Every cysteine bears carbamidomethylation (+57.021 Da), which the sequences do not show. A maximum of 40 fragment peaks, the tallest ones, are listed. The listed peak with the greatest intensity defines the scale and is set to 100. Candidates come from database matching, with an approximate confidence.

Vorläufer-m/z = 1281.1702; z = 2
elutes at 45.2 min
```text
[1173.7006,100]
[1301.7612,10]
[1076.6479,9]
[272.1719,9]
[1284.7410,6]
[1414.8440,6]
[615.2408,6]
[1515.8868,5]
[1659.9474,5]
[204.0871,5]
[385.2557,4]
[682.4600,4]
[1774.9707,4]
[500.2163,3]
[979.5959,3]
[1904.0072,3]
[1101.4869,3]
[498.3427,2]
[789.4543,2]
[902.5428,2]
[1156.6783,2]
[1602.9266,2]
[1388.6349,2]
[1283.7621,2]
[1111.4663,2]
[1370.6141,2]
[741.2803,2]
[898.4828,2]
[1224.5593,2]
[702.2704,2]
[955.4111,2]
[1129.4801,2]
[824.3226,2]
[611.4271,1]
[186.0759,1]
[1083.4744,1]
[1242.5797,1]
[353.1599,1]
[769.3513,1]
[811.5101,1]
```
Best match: LSSPSWEDGSTLQPPPAEALLLPR
Chance of being right: 0.99
Runners-up: none
Chemical formula: C115H181N29O37
Theoretical neutral mass: 2560.3173 Da
Precursor mass error: +3.3 ppm
Explained intensity: 86%
Backbone bonds with an ion: 16 of 23
Peak labels: y11 at 1173.7006 | y12 at 1301.7612 | y10 at 1076.6479 | y2 at 272.1719 | y12-NH3 at 1284.7410 | y13 at 1414.8440 | internal PSWED at 615.2408 | y14 at 1515.8868 | y16 at 1659.9474 | y3 at 385.2557 | y6 at 682.4600 | y17 at 1774.9707 | internal PSWE at 500.2163 | y9 at 979.5959 | y18 at 1904.0072 | y4 at 498.3427 | y11-NH3 at 1156.6783 | y15 at 1602.9266 | b13 at 1388.6349 | b13-H2O at 1370.6141 | b11-H2O at 1129.4801 | y5 at 611.4271 | b7-H2O at 769.3513 | y7 at 811.5101

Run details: Species of origin: Sus scrofa domesticus. Recorded for this sample: material: decellularized heart extracellular matrix hydrogel. Proteolysis was carried out with trypsin. Measured on Q Exactive HF (HCD).